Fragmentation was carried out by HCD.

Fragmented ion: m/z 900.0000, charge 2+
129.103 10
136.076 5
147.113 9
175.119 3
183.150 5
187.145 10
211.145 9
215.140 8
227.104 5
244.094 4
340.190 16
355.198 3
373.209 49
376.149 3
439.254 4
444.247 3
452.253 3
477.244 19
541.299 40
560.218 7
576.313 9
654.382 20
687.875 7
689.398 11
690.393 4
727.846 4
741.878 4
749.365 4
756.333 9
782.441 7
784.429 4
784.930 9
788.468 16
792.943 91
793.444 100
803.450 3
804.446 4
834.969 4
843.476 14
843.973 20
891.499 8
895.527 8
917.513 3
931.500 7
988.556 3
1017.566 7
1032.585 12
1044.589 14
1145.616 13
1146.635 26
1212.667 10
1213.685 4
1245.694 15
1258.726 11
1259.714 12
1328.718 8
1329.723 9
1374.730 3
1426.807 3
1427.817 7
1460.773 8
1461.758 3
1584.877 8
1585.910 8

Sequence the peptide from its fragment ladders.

Taking the precursor at m/z 900.0000 with its charge of 2+, we get a neutral mass of 1797.985 Da.

y ions read from the C-terminal end; the starting point is water plus a proton (19.018):
y1 147.113: +128.095 = K
y3 373.209: +226.096 = tentatively E + P, order unknown
y4 444.247: +71.038 = A
y5 541.299: +97.052 = P
y6 654.382: +113.083 = L/I
y7 782.441: +128.059 = Q
y8 895.527: +113.086 = L/I
y9 1032.585: +137.058 = H
y10 1146.635: +114.050 = N
y11 1245.694: +99.059 = V
y12 1374.730: +129.036 = E
y14 1584.877: +210.147 = tentatively L/I + P, order unknown
The whole peptide (MH+) lies 214.12 above the last y ion, matching tentatively L/I + T, order unknown

b ions in order from the N-terminus, measured from a proton (1.007):
b2 215.140: +214.133 = tentatively L/I + T, order unknown
b ion 1017.566: +802.426 = a gap, left open
b ion 1258.726: +241.160 = tentatively K + L/I, or L/I + Q, order unknown
b ion 1426.807: +168.081 = tentatively A + P, order unknown
Last b -> MH+ - H2O (whole peptide): 354.18 = a gap, left open

These steps get as far as [214.133 Da][210.147 Da]EVNHLQLPA[226.096 Da]K, leaving the gaps open. L = Leu or Ile.

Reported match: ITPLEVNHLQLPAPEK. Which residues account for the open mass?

The gap of 214.133 is IT, calculated 214.132.
The gap of 210.147 is PL, calculated 210.137.
The gap of 226.096 is PE, calculated 226.095.
Whole peptide: calculated 1797.999 Da, measured 1797.985.

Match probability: 0.90
Matched peaks:
793.444 → y14^2 M+1
792.943 → y14^2
373.209 → y3
541.299 → y5
1146.635 → y10
843.973 → y15^2 M+1
654.382 → y6
340.190 → internal-PLE
1245.694 → y11
843.476 → y15^2
1032.585 → y9
1258.726 → b11
129.103 → y1-H2O
187.145 → a2
211.145 → internal-PL
147.113 → y1
215.140 → b2
891.499 → prec-NH3^2
895.527 → y8
1584.877 → y14
687.875 → y12^2
1017.566 → b9
782.441 → y7
183.150 → internal-PL-CO
227.104 → internal-PE
439.254 → internal-PLEV
784.429 → y14-NH3^2
355.198 → y3-H2O
1426.807 → b13
1374.730 → y12
444.247 → y4